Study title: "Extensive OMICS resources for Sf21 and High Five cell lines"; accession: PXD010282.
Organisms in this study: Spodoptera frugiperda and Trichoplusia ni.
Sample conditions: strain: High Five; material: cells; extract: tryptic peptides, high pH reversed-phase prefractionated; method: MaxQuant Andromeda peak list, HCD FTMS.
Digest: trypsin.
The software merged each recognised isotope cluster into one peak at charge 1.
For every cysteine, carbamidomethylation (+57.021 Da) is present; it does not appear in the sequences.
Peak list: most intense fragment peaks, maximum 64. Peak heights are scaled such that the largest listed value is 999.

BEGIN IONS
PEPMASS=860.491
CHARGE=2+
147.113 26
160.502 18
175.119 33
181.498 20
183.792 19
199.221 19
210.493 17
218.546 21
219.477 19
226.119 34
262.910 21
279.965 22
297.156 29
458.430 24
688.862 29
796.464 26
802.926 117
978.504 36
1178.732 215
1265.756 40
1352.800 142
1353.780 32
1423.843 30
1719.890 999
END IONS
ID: AGPAASSPAPRPLSISLK, probability 0.90
Bond coverage: 7 of 17 | Source protein: Clathrin interactor 1 (LOC113495091, A0A7E5VMT3) | Precursor neutral mass: 1718.967 Da
Fragment matches:
y1 147.113
b3 226.119
b4 297.156
y16++ 796.464
y11 1178.732
y12 1265.756
y13 1352.800
y14 1423.843